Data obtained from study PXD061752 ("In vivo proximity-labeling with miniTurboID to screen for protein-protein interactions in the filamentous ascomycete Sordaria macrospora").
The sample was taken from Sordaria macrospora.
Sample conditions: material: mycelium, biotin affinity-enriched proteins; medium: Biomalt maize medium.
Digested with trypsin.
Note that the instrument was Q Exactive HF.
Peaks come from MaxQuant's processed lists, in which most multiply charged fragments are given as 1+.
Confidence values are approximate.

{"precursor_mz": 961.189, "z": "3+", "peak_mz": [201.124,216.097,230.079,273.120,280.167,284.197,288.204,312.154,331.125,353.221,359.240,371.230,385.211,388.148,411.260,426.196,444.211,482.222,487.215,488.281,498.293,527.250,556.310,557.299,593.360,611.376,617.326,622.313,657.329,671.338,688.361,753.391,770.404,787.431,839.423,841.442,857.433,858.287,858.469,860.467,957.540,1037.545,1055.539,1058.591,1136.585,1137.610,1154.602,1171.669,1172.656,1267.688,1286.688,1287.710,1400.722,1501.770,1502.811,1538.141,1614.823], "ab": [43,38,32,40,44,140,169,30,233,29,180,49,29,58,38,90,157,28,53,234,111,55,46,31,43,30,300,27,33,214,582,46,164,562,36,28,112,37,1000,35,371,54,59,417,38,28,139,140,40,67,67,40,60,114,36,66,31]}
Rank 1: IAVSGQDVSPTVLLTNDLTVAVAEEAIR
Confidence in the match: high, 99%
Chemical formula: C125H213N33O44
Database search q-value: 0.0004
Protein match: Uncharacterized protein (SMACR_06411, A0A8S8ZEP7)
Residues the ladder does not order: I1-V3, G5-Q6, P10-T11, I27-R28
Ions assigned: 201.124: internal TV, 216.097: internal TN, 230.079: internal ND, 273.120: internal SGQ, 284.197: b3, 288.204: y2, 331.125: internal TND, 353.221: b4-H2O, 359.240: y3, 371.230: b4, 385.211: y7-H2O^2, 388.148: internal SGQD, 411.260: internal PTVL, 444.211: internal LTND, 488.281: y4, 556.310: b6, 617.326: y5, 671.338: b7, 688.361: y6, 770.404: b8, 787.431: y7, 839.423: b9-H2O, 841.442: y8-NH3, 857.433: b9, 858.469: y8, 957.540: y9, 1055.539: b11, 1058.591: y10, 1136.585: b12-H2O, 1154.602: b12, 1171.669: y11, 1267.688: b13, 1286.688: y12, 1400.722: y13, 1501.770: y14